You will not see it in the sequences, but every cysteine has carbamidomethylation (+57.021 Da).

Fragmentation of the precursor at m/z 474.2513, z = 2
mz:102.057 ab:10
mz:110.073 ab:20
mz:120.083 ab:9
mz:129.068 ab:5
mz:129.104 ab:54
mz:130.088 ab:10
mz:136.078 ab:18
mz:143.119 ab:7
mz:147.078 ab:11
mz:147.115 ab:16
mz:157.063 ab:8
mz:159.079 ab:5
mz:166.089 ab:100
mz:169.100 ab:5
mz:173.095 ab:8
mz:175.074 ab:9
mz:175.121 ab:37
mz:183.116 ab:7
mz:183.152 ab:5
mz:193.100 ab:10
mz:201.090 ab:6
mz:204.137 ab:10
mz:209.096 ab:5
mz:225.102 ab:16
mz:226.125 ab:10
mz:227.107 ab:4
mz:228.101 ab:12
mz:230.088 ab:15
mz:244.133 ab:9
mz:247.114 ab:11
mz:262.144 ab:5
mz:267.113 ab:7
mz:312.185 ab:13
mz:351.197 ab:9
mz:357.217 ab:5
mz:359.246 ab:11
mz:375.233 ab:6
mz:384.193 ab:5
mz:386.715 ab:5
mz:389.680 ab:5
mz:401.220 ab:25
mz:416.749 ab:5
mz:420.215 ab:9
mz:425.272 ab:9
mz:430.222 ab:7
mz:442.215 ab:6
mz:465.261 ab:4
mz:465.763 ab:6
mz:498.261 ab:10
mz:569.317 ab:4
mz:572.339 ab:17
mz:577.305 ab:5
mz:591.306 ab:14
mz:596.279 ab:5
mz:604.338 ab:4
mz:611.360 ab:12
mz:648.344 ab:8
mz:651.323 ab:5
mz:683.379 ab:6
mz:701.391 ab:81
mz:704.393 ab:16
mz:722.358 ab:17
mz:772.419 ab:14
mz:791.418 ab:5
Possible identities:
1. VM[+15.9949]PALTDGK, probability 0.90
Chemical formula: C40H70N10O14S
Monoisotopic mass: 946.4794 Da
Mass error: +9.1 ppm
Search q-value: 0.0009
Source protein: Thymidylate kinase (tmk, A0A1D2KF56)
Residues: 84-92
Assigned peaks:
mz:102.057 ab:10 (none)
mz:110.073 ab:20 (none)
mz:120.083 ab:9 (none)
mz:129.068 ab:5 (none)
mz:129.104 ab:54 (y1-H2O)
mz:130.088 ab:10 (y1-NH3)
mz:136.078 ab:18 (none)
mz:143.119 ab:7 (none)
mz:147.078 ab:11 (none)
mz:147.115 ab:16 (y1)
mz:157.063 ab:8 (none)
mz:159.079 ab:5 (none)
mz:166.089 ab:100 (none)
mz:169.100 ab:5 (none)
mz:173.095 ab:8 (none)
mz:175.074 ab:9 (none)
mz:175.121 ab:37 (none)
mz:183.116 ab:7 (b2-CH4SO)
mz:183.152 ab:5 (none)
mz:193.100 ab:10 (none)
mz:201.090 ab:6 (none)
mz:204.137 ab:10 (y2)
mz:209.096 ab:5 (none)
mz:225.102 ab:16 (none)
mz:226.125 ab:10 (none)
mz:227.107 ab:4 (none)
mz:228.101 ab:12 (none)
mz:230.088 ab:15 (none)
mz:244.133 ab:9 (none)
mz:247.114 ab:11 (b2)
mz:262.144 ab:5 (none)
mz:267.113 ab:7 (none)
mz:312.185 ab:13 (none)
mz:351.197 ab:9 (y7^2+)
mz:357.217 ab:5 (none)
mz:359.246 ab:11 (none)
mz:375.233 ab:6 (none)
mz:384.193 ab:5 (none)
mz:386.715 ab:5 (none)
mz:389.680 ab:5 (none)
mz:401.220 ab:25 (none)
mz:416.749 ab:5 (none)
mz:420.215 ab:9 (y4)
mz:425.272 ab:9 (none)
mz:430.222 ab:7 (none)
mz:442.215 ab:6 (none)
mz:465.261 ab:4 (none)
mz:465.763 ab:6 (none)
mz:498.261 ab:10 (none)
mz:569.317 ab:4 (none)
mz:572.339 ab:17 (none)
mz:577.305 ab:5 (none)
mz:591.306 ab:14 (none)
mz:596.279 ab:5 (none)
mz:604.338 ab:4 (y6)
mz:611.360 ab:12 (none)
mz:648.344 ab:8 (none)
mz:651.323 ab:5 (none)
mz:683.379 ab:6 (y7-H2O)
mz:701.391 ab:81 (y7)
mz:704.393 ab:16 (none)
mz:722.358 ab:17 (none)
mz:772.419 ab:14 (none)
mz:791.418 ab:5 (none)

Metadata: Conditions of this sample: material: bacterial cells; medium: meat simulation medium; time: exponential growth phase. The sample was digested using trypsin. Acquisition details: instrument Q Exactive HF-X, fragmentation HCD.